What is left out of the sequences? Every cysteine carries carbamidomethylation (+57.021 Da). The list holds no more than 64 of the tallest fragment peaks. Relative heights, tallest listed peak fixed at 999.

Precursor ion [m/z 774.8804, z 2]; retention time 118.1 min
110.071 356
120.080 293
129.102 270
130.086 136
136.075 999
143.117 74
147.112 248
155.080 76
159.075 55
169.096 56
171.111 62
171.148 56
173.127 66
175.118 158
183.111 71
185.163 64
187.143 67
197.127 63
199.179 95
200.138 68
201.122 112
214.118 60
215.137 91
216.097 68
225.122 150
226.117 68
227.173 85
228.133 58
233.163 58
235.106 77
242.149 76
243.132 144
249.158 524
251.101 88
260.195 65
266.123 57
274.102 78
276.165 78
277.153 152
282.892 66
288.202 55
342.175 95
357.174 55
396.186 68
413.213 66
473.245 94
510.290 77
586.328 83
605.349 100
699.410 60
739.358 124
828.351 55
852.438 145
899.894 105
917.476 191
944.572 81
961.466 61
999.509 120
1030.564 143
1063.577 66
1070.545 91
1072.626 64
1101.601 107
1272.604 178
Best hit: LYSDAFLNDSYLK 99%
Chemical formula: C72H105N15O23 | Monoisotopic mass: 1547.7508 Da | Bond coverage: 8 of 12 | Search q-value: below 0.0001 | Protein match: Cohesin subunit SA (STAG2, A0A671YXC6) | Location: 312-324 | Neutral mass: 1547.746 Da | Order taken from the database: L1-Y2, S3-D4, N8-D9, S10-Y11
Fragment matches: Imm-F (120.080) | y1-H2O (129.102) | y1-NH3 (130.086) | Imm-Y (136.075) | y1 (147.112) | internal-LN-CO (200.138) | internal-LN (228.133) | a2 (249.158) | internal-YS (251.101) | y2 (260.195) | internal-SDA (274.102) | b2 (277.153) | y4 (510.290) | y6 (739.358) | y7 (852.438) | y8 (999.509) | y9 (1070.545) | y11 (1272.604)

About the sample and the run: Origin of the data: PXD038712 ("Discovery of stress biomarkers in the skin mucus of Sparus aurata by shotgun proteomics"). Source organism: Sparus aurata. The peptides result from digestion with trypsin. Acquisition was done on Q Exactive.